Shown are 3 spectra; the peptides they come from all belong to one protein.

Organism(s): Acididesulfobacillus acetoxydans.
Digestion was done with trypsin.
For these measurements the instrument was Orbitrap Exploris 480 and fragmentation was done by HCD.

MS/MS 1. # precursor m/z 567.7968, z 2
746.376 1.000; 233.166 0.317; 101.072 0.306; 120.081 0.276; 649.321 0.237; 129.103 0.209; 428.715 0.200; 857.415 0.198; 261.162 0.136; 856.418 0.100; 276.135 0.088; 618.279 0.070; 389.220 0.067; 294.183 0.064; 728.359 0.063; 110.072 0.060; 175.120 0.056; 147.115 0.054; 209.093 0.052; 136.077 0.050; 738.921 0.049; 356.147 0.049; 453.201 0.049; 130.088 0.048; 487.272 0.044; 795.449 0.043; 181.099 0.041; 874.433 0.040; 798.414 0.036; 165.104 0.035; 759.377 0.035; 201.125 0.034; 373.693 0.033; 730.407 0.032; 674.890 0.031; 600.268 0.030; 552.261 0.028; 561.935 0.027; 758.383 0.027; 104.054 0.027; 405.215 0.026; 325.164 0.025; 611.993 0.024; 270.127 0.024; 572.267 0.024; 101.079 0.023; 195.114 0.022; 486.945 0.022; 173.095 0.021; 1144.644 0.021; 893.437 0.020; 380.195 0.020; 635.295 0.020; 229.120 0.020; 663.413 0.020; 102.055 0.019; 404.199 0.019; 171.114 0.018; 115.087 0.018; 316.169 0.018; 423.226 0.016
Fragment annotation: imm(Q) 101.072; imm(E) 102.055; imm(F) 120.081; y1-H2O+ 129.103; y1-NH3+ 130.088; y1+ 147.115; int(PP) 195.114; a2+ 233.166; b2+ 261.162; int(FQ) 276.135; y2+ 294.183; y5++ 325.164; int(PEE) 356.147; y6++ 373.693; b3+ 389.220; y3-H2O+ 405.215; y3+ 423.226; y7-H2O++ 428.715; int(PPEE) 453.201; y4+ 552.261; int(PPEEF) 600.268; y5+ 649.321; y6-H2O+ 728.359; y6+ 746.376; y7-H2O+ 856.418; y7-NH3+ 857.415; y7+ 874.433
Proposed sequence: LFQPPEEFK, very strong, 99%

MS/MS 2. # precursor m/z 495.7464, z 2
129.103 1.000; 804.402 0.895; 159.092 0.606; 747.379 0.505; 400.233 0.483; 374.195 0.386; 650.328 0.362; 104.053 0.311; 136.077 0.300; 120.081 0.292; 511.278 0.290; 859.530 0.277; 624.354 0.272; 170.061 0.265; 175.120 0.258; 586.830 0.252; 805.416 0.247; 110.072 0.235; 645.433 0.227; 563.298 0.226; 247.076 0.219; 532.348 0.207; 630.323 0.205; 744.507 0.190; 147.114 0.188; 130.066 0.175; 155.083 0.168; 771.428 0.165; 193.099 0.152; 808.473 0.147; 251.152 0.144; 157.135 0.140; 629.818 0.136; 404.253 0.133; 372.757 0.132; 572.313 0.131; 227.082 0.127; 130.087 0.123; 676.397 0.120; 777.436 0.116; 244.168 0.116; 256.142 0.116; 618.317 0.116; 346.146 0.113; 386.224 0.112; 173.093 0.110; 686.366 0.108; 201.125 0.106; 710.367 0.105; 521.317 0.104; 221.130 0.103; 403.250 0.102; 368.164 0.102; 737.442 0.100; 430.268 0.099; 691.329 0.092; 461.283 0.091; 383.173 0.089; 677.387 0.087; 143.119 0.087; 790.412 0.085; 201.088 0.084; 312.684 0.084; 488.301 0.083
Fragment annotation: imm(Y) 136.077; imm(W) 159.092; y1+ 175.120; y6++ 374.195; y3+ 400.233; y4+ 563.298; y5+ 650.328; y6+ 747.379; y7+ 804.402
Proposed sequence: WGPSYPQR, very strong, 99%

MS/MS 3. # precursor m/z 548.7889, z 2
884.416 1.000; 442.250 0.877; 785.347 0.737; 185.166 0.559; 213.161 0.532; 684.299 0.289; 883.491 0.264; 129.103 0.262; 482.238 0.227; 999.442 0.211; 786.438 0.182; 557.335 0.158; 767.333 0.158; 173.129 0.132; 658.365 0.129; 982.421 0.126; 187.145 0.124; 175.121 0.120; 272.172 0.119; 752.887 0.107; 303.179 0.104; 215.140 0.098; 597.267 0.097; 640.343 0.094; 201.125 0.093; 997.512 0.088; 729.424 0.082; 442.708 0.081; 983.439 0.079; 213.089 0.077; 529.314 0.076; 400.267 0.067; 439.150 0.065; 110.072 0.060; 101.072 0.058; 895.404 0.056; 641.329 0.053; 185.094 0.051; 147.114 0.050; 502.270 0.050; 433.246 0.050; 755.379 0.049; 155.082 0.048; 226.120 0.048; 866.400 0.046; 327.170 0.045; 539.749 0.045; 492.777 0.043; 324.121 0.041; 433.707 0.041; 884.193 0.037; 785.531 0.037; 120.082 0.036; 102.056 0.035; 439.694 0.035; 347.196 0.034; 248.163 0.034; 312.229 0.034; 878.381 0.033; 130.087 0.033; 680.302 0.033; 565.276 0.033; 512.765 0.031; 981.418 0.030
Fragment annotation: int(VT-CO) 173.129; y1+ 175.121; a2+ 185.166; int(VT) 201.125; b2+ 213.161; b3+ 312.229; y8-H2O++ 433.707; y8++ 442.708; y4+ 482.238; y5+ 597.267; y6+ 684.299; y7-H2O+ 767.333; y7+ 785.347; y8-H2O+ 866.400; y8+ 884.416
Proposed sequence: VLVTSDGSYR, very strong, 99%
Probable second peptide in the scan: ITPGATPLAEK (2+), giving y1+ 147.114; b2+ 215.140; y3+ 347.196; y5+ 557.335; y8+ 786.438; y9+ 883.491

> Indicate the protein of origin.
Acetyl-coenzyme A synthetase (acsA, A0A8S0W2W4).

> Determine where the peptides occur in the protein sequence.
LFQPPEEFK (15-23), VLVTSDGSYR (184-193), WGPSYPQR (367-374).

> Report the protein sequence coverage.
In residues: 27 of 647, or 4%.